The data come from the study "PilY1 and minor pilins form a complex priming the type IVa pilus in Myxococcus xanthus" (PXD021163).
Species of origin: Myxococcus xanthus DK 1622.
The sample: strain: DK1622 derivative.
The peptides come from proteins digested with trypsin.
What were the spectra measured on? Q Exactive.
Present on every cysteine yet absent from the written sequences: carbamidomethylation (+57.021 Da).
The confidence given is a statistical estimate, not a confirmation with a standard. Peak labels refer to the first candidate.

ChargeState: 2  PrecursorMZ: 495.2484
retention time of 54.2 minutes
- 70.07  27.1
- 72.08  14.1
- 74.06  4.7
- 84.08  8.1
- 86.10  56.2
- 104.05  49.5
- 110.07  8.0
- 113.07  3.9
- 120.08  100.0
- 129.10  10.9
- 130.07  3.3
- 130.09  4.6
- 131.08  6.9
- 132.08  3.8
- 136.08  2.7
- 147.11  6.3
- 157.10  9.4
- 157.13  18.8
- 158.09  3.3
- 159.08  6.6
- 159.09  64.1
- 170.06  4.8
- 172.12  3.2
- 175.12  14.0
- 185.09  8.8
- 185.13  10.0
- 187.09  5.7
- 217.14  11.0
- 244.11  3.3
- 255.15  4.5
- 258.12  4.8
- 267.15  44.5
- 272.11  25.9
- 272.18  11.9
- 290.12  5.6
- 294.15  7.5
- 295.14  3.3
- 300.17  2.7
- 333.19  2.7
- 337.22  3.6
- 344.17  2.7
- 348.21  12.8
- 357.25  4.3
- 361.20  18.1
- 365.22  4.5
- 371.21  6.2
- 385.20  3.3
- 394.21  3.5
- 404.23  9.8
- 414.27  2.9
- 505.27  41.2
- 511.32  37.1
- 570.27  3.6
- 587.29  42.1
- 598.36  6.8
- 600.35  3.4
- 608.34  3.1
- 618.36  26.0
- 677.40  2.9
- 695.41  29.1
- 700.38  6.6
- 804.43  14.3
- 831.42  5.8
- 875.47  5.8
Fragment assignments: 70.07 (imm P), 74.06 (imm T), 86.10 (imm L/I), 104.05 (imm M), 131.08 (a2), 158.09 (y1-NH3), 159.08 (b2), 159.09 (imm W), 175.12 (y1), 272.11 (b3-H2O), 290.12 (b3), 294.15 (y4++), 344.17 (y2-NH3), 361.20 (y2), 570.27 (y4-NH3), 587.29 (y4), 700.38 (y5), 831.42 (y6)
Putative IDs: {"GTMLPEWR": 0.99}
Elemental formula: C44H68N12O12S
Monoisotopic mass: 988.4800 Da
Mass error: +2.2 ppm
Bonds covered: 5 of 7
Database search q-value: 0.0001
Protein match: Uncharacterized protein (MXAN_7516, Q1CXJ3)
Position in protein: 121-128
Protein's organism: Myxococcus xanthus
Observed mass: 988.482 Da
Order not fixed by the main ion series: G1-T2, P5-E6
Probably co-isolated: LAWLTASAR [z=2] - 185.13 (b2), 333.19 (y3), 371.21 (b3), 404.23 (y4), 505.27 (y5), 618.36 (y6), 804.43 (y7), 875.47 (y8)